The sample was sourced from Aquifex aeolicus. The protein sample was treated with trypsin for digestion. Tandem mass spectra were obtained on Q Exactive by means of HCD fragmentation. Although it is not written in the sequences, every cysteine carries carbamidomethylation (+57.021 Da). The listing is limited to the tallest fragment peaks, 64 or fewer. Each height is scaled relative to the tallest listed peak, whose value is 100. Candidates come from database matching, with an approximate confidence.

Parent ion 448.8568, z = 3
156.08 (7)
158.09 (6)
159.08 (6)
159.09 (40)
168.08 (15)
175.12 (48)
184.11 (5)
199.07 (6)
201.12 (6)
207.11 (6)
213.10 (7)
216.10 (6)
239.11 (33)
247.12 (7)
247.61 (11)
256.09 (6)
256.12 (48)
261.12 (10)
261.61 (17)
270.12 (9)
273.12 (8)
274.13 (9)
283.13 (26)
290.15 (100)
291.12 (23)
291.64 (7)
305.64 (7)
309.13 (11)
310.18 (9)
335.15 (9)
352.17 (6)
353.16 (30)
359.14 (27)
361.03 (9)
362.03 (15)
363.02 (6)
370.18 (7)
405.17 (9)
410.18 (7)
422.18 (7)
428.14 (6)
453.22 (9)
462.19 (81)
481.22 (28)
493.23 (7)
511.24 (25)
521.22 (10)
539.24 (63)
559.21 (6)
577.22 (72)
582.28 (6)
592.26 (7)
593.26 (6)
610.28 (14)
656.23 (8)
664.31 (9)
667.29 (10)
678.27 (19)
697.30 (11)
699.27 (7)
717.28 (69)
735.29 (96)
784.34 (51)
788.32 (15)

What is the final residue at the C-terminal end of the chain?
R = arginine.

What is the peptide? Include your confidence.
1) HTNWAGTDGDDR	0.99

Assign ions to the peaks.
158.09 y1-NH3 | 159.08 internal GT | 159.09 immonium W | 175.12 y1 | 216.10 internal TN | 239.11 b2 | 261.12 b4-H2O++ | 261.61 b4-NH3++ | 273.12 y2-NH3 | 290.15 y2 | 305.64 b5++ | 335.15 b3-H2O | 353.16 b3 | 359.14 y7-H2O++ | 405.17 y3 | 462.19 y4 | 511.24 a4 | 521.22 b4-H2O | 539.24 b4 | 559.21 y5-H2O | 577.22 y5 | 582.28 a5 | 592.26 b5-H2O | 610.28 b5 | 667.29 b6 | 678.27 y6 | 717.28 y7-H2O | 735.29 y7 | 788.32 y8-H2O

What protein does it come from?
Porin (aq_1862, O67714), residues 284 to 295.

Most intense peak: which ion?
m/z 290.15 is labelled y2, which refers to the last 2 residues (DR), charge 1+.